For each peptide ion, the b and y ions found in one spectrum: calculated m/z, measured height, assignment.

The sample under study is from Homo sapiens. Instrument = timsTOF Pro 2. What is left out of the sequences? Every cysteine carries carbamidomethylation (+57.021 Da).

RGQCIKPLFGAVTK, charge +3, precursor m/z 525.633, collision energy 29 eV
(832.493 100.0%) y8; (614.835 72.2%) b11^2+; (615.303 60.5%) b5; (420.729 57.8%) b7^2+; (550.805 55.6%) b9^2+; (416.750 49.4%) y8^2+; (502.219 47.2%) b4; (622.356 47.2%) y6; (714.893 43.9%) b13^2+; (743.398 42.2%) b6
(477.271 41.1%) b8^2+; (664.369 37.8%) b12^2+; (248.160 35.0%) y2; (418.266 33.9%) y4; (347.229 31.7%) y3; (480.797 31.7%) y9^2+; (475.287 30.0%) y5; (960.588 27.8%) y9; (681.384 27.2%) y12^2+; (579.316 24.4%) b10^2+
(735.440 23.3%) y7; (617.355 20.0%) y11^2+; (840.451 13.9%) b7

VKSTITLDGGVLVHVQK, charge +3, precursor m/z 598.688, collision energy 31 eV
(723.451 100.0%) y6; (610.367 93.5%) y5; (1051.589 66.0%) y10; (633.364 56.3%) y12^2+; (1071.604 51.4%) b11; (511.299 44.5%) y4; (374.240 37.3%) y3; (440.274 34.0%) y8^2+; (486.772 32.4%) b10^2+; (783.946 32.4%) y15^2+
(468.785 32.0%) y9^2+; (630.382 29.2%) b6; (760.446 28.3%) b15^2+; (1184.688 27.9%) b12; (582.840 27.5%) y11^2+; (743.466 27.5%) b7; (411.763 27.1%) y7^2+; (1265.721 27.1%) y12; (592.848 25.5%) b12^2+; (936.562 24.3%) y9
(416.250 23.9%) b4; (526.298 23.9%) y10^2+; (689.906 23.9%) y13^2+; (710.912 23.1%) b14^2+; (847.994 21.9%) y16^2+; (315.203 20.6%) b3; (458.261 20.6%) b9^2+; (275.171 20.2%) y2; (529.334 20.2%) b5; (824.475 20.2%) b16^2+
(972.536 20.2%) b10; (1164.674 19.4%) y11; (858.493 19.0%) b8; (879.541 18.2%) y8; (362.229 17.0%) y6^2+; (740.430 10.9%) y14^2+; (822.520 10.5%) y7; (915.515 4.9%) b9

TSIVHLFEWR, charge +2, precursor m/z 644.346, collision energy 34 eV
(750.393 100.0%) y5; (887.452 86.1%) y6; (637.309 69.4%) y4; (986.521 38.4%) y7; (538.298 35.3%) b5; (651.382 35.3%) b6; (490.241 29.2%) y3; (927.493 27.1%) b8; (302.171 22.1%) b3; (401.239 19.5%) b4
(1099.605 17.4%) y8; (1113.573 12.9%) b9; (798.451 11.5%) b7; (361.198 8.5%) y2; (1186.637 2.4%) y9

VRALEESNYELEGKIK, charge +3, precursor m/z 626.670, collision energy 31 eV
(687.440 100.0%) y6; (698.383 91.7%) b6; (899.458 80.7%) b8; (440.298 58.5%) b4; (531.764 53.0%) b9^2+; (569.341 52.5%) b5; (450.233 48.9%) b8^2+; (785.415 47.9%) b7; (490.277 41.0%) y8^2+; (811.917 41.0%) y14^2+
(596.286 37.3%) b10^2+; (655.335 35.5%) y11^2+; (574.356 31.3%) y5; (445.313 30.0%) y4; (816.483 28.6%) y7; (979.546 26.7%) y8; (547.298 26.3%) y9^2+; (1062.521 24.9%) b9; (1093.589 24.4%) y9; (388.292 24.0%) y3
(1191.564 21.7%) b10; (889.968 13.8%) y15^2+; (866.449 11.5%) b15^2+; (1180.621 11.1%) y10

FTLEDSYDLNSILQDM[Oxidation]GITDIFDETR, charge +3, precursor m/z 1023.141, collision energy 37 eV
(1313.604 100.0%) y11; (1188.057 97.0%) y20^2+; (667.305 95.0%) y5; (520.236 87.9%) y4; (935.449 85.8%) y16^2+; (1639.785 84.9%) b14; (996.463 80.8%) y8; (1398.642 71.7%) b12; (778.849 53.5%) y13^2+; (992.470 51.5%) y17^2+
(895.416 49.5%) y7; (555.277 47.5%) y9^2+; (1198.526 46.5%) b10; (780.389 41.4%) y6; (1166.569 41.4%) y10; (971.399 21.2%) b8; (693.309 11.1%) b6; (835.391 11.1%) y14^2+

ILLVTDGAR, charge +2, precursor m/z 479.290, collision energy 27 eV
(418.204 100.0%) y4; (731.405 86.0%) y7; (844.489 72.0%) y8; (303.178 68.8%) y3; (519.252 63.4%) y5; (618.321 62.4%) y6

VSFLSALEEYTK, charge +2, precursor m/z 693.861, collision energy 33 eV
(940.462 100.0%) y8; (447.260 50.3%) b4; (853.430 49.7%) y7; (1053.546 48.3%) y9; (669.309 45.5%) y5; (534.292 44.1%) b5; (605.329 44.1%) b6; (248.160 40.7%) y2; (1200.615 39.3%) y10; (1287.647 35.2%) y11
(782.393 31.0%) y6; (540.266 29.0%) y4; (334.176 15.9%) b3; (718.413 9.0%) b7

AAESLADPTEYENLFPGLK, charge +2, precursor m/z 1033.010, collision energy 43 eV
(561.340 100.0%) y5; (359.156 74.7%) b4; (658.304 69.9%) b7; (414.271 66.5%) y4; (472.240 55.5%) b5; (543.277 48.6%) b6; (856.405 47.9%) b9; (1522.742 44.5%) y13; (985.447 36.3%) b10; (917.509 34.9%) y8
(674.424 33.6%) y6; (317.218 32.2%) y3; (1209.615 30.8%) y10; (1651.749 30.8%) b15; (788.466 28.8%) y7; (1407.715 24.7%) y12; (1593.780 19.2%) y14; (1148.511 18.5%) b11; (1310.663 17.1%) y11

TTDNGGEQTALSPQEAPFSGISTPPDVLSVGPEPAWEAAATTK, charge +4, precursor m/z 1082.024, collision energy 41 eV
(636.317 100.0%) y12^2+; (523.269 70.6%) y10^2+; (1112.560 68.1%) y22^2+; (969.994 61.3%) y19^2+; (1197.613 60.5%) y24^2+; (1271.627 59.7%) y12; (664.828 58.0%) y13^2+; (1018.520 49.6%) y20^2+; (714.362 47.1%) y14^2+; (1069.044 46.2%) y21^2+
(562.320 39.5%) y6; (691.362 37.8%) y7; (757.878 37.8%) y15^2+; (1045.531 37.0%) y10; (1427.717 31.1%) y14; (1398.708 29.4%) y28^2+; (877.441 24.4%) y8; (1169.102 23.5%) y23^2+; (863.954 19.3%) y17^2+; (1174.574 10.1%) y11
(1328.648 9.2%) y13

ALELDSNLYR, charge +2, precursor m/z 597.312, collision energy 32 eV
(767.368 100.0%) y6; (880.452 63.9%) y7; (1009.495 46.0%) y8; (652.341 35.1%) y5; (565.309 33.3%) y4; (856.441 20.1%) b8; (629.314 19.6%) b6; (338.182 16.8%) y2; (427.255 14.6%) b4; (451.266 13.4%) y3
(314.171 12.5%) b3; (1019.504 11.1%) b9; (1122.579 8.8%) y9; (542.282 7.4%) b5

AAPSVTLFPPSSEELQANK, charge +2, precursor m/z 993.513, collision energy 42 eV
(787.435 100.0%) b8; (1199.590 64.7%) y11; (640.366 38.7%) b7; (1346.659 23.0%) y12; (527.282 20.1%) b6; (327.166 15.0%) b4; (332.193 12.3%) y3; (460.251 11.2%) y4; (884.488 11.0%) b9; (1560.790 10.8%) y14
(426.235 9.5%) b5; (1459.743 9.3%) y13; (1102.537 9.1%) y10; (573.336 8.9%) y5; (702.378 8.3%) y6; (831.421 8.2%) y7; (1068.572 7.6%) b11; (1413.690 7.6%) b14; (1005.485 6.1%) y9; (918.453 4.9%) y8
(981.540 4.2%) b10; (1284.647 1.9%) b13